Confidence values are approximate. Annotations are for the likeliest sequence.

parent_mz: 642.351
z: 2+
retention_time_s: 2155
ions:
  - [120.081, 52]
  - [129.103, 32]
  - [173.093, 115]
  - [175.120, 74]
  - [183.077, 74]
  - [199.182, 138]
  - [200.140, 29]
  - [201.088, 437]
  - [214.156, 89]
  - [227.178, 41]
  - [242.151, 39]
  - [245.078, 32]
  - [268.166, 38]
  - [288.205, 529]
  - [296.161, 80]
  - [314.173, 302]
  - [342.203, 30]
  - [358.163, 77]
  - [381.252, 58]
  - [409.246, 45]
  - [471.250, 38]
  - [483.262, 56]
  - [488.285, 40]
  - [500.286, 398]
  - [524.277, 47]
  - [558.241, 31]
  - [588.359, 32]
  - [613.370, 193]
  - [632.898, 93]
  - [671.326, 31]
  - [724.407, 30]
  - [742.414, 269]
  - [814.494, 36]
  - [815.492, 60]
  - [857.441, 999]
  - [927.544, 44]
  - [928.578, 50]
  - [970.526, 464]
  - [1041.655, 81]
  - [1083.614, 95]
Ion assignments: y1+ +R at 175.12 | y2+ +I at 288.21 | y4+ +PD at 500.29 | y5+ +I at 613.37 | y6+ +E at 742.41 | y7+ +D at 857.44 | y8+ +I at 970.53 | y9+ +L at 1083.61 | b2+ +EA at 201.09 | b3+ +L at 314.17 | b6+ +IDE at 671.33 | y4-NH3+ at 483.26 | y6-H2O+ at 724.41 | b2-H2O+ at 183.08 | b3-H2O+ at 296.16 | b4-H2O+ at 409.25 | b5-H2O+ at 524.28 | a2+ at 173.09 | internal-LI-CO at 199.18 | internal-LI at 227.18 | internal-DE at 245.08 | internal-LID at 342.20 | internal-IDE at 358.16 | internal-LIDE at 471.25
Proposed sequence: EALIDEIPDIR [99%]
Modified residues: none | Chemical formula: C56H94N14O20 | Theoretical neutral mass: 1282.6769 Da | Explained intensity: 85% | Bonds covered: 8 of 10 | Precursor neutral mass: 1282.687 Da | Order not fixed by the main ion series: E1-A2, P8-D9

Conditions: The sample: material: cells; genotype: wild type; treatment: electron donor: methanol; dose: 20 mM; medium: sulfate basal medium with cobalt and vitamin B12; time: mid-exponential phase. Cleavage enzyme: trypsin. Instrument: Orbitrap Exploris 480, HCD.